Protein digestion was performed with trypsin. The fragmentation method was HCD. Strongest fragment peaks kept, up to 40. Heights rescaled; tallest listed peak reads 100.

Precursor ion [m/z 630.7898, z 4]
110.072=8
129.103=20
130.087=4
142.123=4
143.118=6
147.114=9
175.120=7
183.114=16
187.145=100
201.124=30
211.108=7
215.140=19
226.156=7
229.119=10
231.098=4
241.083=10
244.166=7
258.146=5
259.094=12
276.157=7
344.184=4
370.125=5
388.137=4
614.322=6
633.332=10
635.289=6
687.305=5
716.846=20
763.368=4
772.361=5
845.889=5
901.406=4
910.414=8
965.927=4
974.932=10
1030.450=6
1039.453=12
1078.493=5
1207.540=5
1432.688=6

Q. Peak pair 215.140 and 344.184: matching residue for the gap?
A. Observed 129.044, residue mass 129.043, matched to glutamate (E).

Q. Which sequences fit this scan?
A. TIEVEEEEEPKEGEEKTEEEK
ID confidence: 99%

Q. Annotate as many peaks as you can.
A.
129.103 → y1-H2O
130.087 → y1-NH3
147.114 → y1
187.145 → a2
201.124 → EV-CO internal
211.108 → EV-H2O internal
215.140 → b2
226.156 → PK internal
229.119 → EV internal
231.098 → TE internal
241.083 → EE-H2O internal
258.146 → y2-H2O
259.094 → EE internal
276.157 → y2
344.184 → b3
370.125 → EEE-H2O internal
388.137 → EEE internal
635.289 → y5
716.846 → y12^2
772.361 → y13-H2O^2
845.889 → y14^2
901.406 → y15-H2O^2
910.414 → y15^2
965.927 → y16-H2O^2
974.932 → y16^2
1030.450 → y17-H2O^2
1039.453 → y17^2
1078.493 → y9
1207.540 → y10
1432.688 → y12

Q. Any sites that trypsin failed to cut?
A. 2 left uncut: after K11 and K16.

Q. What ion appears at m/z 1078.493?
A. m/z: 1078.493 | Ion: y9 | Description: the last 9 residues (GEEKTEEEK), charge 1+

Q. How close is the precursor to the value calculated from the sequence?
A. By calculation the m/z is 630.7894, which means an error of +0.6 ppm.

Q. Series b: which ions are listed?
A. b2 and b3.